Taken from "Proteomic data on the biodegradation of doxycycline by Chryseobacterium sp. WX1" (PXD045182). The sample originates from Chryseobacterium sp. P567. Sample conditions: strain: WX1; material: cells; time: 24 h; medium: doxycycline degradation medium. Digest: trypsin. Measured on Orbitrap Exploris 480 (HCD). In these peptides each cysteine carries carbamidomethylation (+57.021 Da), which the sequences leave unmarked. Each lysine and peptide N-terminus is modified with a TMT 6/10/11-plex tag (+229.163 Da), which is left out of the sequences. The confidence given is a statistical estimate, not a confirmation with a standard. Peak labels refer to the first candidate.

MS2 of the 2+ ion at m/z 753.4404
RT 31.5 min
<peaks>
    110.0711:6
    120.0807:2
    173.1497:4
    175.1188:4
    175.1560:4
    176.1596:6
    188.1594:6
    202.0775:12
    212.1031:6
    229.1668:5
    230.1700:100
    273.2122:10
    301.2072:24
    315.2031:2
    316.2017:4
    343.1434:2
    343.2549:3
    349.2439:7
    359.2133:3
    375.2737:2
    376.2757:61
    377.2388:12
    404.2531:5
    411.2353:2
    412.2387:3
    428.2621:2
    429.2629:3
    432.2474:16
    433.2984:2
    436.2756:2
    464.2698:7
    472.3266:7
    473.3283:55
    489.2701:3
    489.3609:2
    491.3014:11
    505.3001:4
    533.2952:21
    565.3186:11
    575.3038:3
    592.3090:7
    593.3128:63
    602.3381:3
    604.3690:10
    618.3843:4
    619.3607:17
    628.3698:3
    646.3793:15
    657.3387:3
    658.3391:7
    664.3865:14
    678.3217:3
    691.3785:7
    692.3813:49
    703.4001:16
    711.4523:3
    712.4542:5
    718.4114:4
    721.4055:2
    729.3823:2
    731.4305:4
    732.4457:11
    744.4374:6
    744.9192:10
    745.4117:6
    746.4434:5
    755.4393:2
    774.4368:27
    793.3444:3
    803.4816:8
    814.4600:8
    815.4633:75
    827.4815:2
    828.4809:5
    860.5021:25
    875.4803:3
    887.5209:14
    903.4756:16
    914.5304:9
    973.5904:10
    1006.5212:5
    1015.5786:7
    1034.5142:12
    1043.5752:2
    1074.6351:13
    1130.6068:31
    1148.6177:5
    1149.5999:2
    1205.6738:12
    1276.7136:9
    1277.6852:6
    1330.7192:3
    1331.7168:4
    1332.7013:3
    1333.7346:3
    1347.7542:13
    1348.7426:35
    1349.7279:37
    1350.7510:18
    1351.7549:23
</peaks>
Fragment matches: {"y1": 376.2757, "y2": 491.3014, "y3": 619.3607, "y4": 732.4457, "y5": 803.4816, "y6": 860.5021, "y7": 973.5904, "y8": 1074.6351, "y9": 1205.6738, "b1": 301.2072, "b2": 432.2474, "b3": 533.2952, "b4": 646.3793, "b5": 703.4001, "b6": 774.4368, "b7": 887.5209, "b8": 1015.5786, "b9": 1130.6068, "y3-17": 602.3381, "b4-18": 628.3698, "a1": 273.2122, "a2": 404.2531, "a3": 505.3001, "a4": 618.3843, "a6": 746.4434, "precursor-18(2+)": 744.4374, "tag ion": 230.1700}
Assignment: AMTLGAIQDK - secure
Molecular formula: C60[13C]8H118N14[15N]2O19S
Matched intensity: 41%
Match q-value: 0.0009
Specificity: one end was not made by the enzyme
Order not fixed by the main ion series: none